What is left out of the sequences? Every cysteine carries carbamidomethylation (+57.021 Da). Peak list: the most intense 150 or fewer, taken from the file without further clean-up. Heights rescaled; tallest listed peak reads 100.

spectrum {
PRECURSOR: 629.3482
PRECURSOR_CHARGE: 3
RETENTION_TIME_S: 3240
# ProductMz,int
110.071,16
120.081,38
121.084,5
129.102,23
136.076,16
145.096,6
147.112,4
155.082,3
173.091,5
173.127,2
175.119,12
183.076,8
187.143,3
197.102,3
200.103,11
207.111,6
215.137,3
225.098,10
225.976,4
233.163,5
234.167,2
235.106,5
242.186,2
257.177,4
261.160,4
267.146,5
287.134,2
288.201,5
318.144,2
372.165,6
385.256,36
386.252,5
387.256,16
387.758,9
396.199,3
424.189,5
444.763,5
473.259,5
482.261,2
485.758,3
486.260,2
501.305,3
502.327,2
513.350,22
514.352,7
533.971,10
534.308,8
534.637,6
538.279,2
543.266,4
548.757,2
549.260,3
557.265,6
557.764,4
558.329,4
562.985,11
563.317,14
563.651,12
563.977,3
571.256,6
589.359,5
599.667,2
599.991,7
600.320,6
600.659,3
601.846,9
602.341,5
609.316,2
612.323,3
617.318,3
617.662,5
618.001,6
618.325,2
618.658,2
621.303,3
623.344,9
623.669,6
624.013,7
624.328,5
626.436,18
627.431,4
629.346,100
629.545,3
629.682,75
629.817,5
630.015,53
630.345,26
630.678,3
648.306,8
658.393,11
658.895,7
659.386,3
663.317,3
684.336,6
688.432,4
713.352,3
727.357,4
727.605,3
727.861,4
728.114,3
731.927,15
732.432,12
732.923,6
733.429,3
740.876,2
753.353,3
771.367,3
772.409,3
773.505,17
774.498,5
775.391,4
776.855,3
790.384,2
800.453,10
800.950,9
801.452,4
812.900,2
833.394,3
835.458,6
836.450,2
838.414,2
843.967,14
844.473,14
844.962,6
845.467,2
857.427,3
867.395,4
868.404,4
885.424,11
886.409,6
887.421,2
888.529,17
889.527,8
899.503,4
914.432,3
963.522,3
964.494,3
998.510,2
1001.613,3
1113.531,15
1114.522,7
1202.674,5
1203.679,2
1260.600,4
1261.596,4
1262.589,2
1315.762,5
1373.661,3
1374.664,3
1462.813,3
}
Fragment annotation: prec 3+ at 629.35 | prec 3+ 13C at 629.68 | prec 3+ 13C2 at 630.02 | immonium F at 120.08 | y3 at 385.26 | prec 3+ 13C3 at 630.35 | y4 at 513.35 | y5 at 626.44 | y7 at 888.53 | y6 at 773.51 | immonium H at 110.07 | y6 2+ at 387.26 | y12 2+ at 731.93 | b10 at 1113.53 | y14 2+ at 843.97 | y14 2+ 13C at 844.47 | y1 at 175.12 | y12 2+ 13C at 732.43 | b2 at 200.10 | y11 2+ at 658.39 | b8 at 885.42 | internal SH at 225.10 | y13 2+ at 800.45 | y13 3+ at 533.97 | y6 2+ 13C at 387.76 | y10 2+ at 601.85 | prec-H2O 3+ at 623.34 | y13 2+ 13C at 800.95 | y7 13C at 889.53 | b2-NH3 at 183.08 | y13 3+ 13C at 534.31 | y11 2+ 13C at 658.90 | y4 13C at 514.35 | prec-NH3 3+ at 623.67 | b10 2+ at 557.27 | b6 at 684.34 | y14-NH3 2+ at 835.46 | b5 at 571.26 | internal SHF at 372.17 | internal FL-CO at 233.16 | y2 at 288.20 | immonium F 13C at 121.08 | b4 at 424.19 | y7 2+ at 444.76 | y11 at 1315.76 | y10 at 1202.67 | b11 at 1260.60 | y4 2+ at 257.18 | b8-NH3 at 868.40 | b10 2+ 13C at 557.76 | b8-H2O at 867.40 | y15-NH3 2+ at 899.50 | b11 13C at 1261.60 | a5 at 543.27 | y9 2+ at 558.33 | internal FL at 261.16 | y13 2+ 13C2 at 801.45 | y8 2+ at 501.31 | a4 at 396.20 | internal SH-CO at 197.10 | b12 at 1373.66 | b7 at 771.37 | b12 13C at 1374.66 | a8 at 857.43 | y12 at 1462.81 | b10-NH3 2+ 13C at 549.26 | y8 at 1001.61 | b7-H2O at 753.35 | b9 at 998.51 | b10-NH3 2+ at 548.76 | b3 at 287.13 | y10 13C at 1203.68 | internal LK at 242.19 | b11 13C2 at 1262.59
Best candidate: AQSHFLSNLDFLKPIR
Conf.: 99%
Could also be: none found
Modifications: none
Theoretical neutral mass: 1885.0210 Da
Precursor error: +0.9 ppm
Share of listed intensity explained: 70%
Bonds covered: 14 of 15
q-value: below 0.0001
Measured neutral mass: 1885.023 Da

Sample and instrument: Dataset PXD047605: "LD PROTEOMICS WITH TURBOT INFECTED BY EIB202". The sample analysed here came from Scophthalmus maximus. The sample: material: liver lipid droplets; time: 48 hours post-injection; treatment: PBS injection (control). Protein digestion was performed with trypsin. Setup: Q Exactive HF, HCD.